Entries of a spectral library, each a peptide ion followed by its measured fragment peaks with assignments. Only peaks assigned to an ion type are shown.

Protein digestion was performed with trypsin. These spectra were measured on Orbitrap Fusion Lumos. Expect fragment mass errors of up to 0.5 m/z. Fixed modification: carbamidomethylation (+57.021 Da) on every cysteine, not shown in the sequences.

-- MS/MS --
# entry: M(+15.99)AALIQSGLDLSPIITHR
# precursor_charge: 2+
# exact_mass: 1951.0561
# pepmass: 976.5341
#peak_mz I(rel) assignment
120.2 49 a1
175.3 246 y1
191.1 110 a2
219.1 905 b2
262.1 300 a3
290.2 999 b3
295.3 54 y2-NH3
312.3 178 y2
375.3 183 a4
385.3 47 b4-H2O
403.2 687 b4
404.2 219 b4 M+1
413.2 352 y3
414.2 105 y3 M+1
488.3 139 a5
499.3 48 b5-NH3
509.4 47 y4-NH3
516.3 210 b5
517.3 73 b5 M+1
526.3 146 y4
644.4 48 b6
736.5 409 y6
737.5 237 y6 M+1
823.5 263 y7
824.5 174 y7 M+1
936.5 318 y8
1051.6 196 y9
1164.7 48 y10
1221.7 125 y11
1308.7 197 y12
1419.7 55 y13-NH3
1436.8 94 y13
Estimated probability: 0.99